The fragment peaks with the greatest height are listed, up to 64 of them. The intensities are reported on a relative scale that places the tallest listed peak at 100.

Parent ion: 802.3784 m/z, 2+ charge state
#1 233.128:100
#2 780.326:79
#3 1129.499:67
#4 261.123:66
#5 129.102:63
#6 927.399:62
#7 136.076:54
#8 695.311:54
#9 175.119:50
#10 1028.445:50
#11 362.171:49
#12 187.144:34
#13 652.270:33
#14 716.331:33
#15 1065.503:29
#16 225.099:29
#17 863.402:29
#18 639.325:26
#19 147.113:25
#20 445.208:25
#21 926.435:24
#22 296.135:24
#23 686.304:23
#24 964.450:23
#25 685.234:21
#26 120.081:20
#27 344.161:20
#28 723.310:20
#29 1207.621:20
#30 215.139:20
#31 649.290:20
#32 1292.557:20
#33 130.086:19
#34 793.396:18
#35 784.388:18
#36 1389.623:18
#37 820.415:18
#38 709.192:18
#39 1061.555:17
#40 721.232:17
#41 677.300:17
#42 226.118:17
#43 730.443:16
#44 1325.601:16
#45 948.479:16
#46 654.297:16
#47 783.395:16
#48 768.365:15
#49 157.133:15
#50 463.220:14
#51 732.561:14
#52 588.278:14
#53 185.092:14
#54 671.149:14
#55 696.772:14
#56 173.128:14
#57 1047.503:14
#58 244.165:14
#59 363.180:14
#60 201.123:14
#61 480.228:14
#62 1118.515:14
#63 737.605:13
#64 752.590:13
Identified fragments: 120.081 immonium F | 136.076 immonium Y | 175.119 y(1) | 187.144 a(2) | 215.139 b(2) | 344.161 int. TPY-H2O | 362.171 int. TPY | 463.220 int. TPYT | 480.228 y(4) | 588.278 y(6)-CH4SO | 652.270 y(6) | 686.304 y(13)-H2O 2+ | 695.311 y(13) 2+ | 716.331 y(8)-CH4SO | 723.310 y(7) | 780.326 y(8) | 863.402 y(9)-CH4SO | 927.399 y(9) | 964.450 y(10)-CH4SO | 1028.445 y(10) | 1065.503 y(11)-CH4SO | 1129.499 y(11) | 1292.557 y(12) | 1389.623 y(13)
Call: LTPYTTFGAGDM[Oxidation]ASR, 99%
Mods: oxidation on M12 | Molecular formula: C69H106N18O24S | Error: +4.6 ppm | Observed mass: 1602.742 Da | Order not fixed by the main ion series: L1-T2, G10-D11, M12-S14

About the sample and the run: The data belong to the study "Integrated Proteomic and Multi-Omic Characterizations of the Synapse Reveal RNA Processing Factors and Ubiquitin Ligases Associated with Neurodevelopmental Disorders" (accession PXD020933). The study covers Homo sapiens and Mus musculus. Recorded for this sample: strain: hiPSC-derived induced neurons; material: induced neurons; time: 3 weeks; extract: postsynaptic density fraction. Proteolysis was carried out with trypsin. Acquisition details: instrument Q Exactive, fragmentation HCD.